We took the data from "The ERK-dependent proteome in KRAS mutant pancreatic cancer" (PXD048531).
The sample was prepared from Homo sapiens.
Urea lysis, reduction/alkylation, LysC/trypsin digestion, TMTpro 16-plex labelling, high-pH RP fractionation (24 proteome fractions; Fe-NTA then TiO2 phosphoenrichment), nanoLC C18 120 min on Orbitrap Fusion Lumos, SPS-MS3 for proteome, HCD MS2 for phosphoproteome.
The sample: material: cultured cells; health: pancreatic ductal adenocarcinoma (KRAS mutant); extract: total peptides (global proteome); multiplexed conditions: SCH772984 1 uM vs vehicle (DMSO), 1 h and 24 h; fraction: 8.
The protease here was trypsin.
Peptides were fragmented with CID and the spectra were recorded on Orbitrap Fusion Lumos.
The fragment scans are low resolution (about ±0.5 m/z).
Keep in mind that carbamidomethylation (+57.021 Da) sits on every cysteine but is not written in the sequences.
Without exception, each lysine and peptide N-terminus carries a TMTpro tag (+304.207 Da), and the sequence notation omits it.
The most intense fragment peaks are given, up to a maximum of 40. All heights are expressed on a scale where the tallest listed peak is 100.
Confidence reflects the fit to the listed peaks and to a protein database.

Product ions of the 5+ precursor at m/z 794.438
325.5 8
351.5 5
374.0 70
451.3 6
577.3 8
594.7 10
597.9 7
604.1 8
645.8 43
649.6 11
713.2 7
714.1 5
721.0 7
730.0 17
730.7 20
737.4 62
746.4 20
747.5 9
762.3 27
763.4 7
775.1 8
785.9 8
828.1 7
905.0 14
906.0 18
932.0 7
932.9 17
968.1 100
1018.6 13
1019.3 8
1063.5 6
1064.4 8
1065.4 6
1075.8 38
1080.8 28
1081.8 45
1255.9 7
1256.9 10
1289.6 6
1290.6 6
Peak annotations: 451.3 = y1, 649.6 = y3, 325.5 = y3²⁺, 746.4 = y4, 374.0 = y4²⁺, 594.7 = y8²⁺, 730.0 = y11²⁺, 828.1 = y13²⁺, 905.0 = y15²⁺, 737.4 = b1, 932.0 = b13²⁺, 1080.8 = b16²⁺, 1255.9 = b20²⁺, 747.5 = y4 13C
Rank 1: KYGGSVGSQPPPVAPEPGPVPSSPSQEPPTK
Match probability: 90%
Modifications: only the fixed ones; Chemical formula: C160[13C]21H286N38[15N]6O54; Calculated monoisotopic mass: 3967.1513 Da; Intensity explained: 38%; Backbone bonds with an ion: 9 of 30; Precursor neutral mass: 3967.154 Da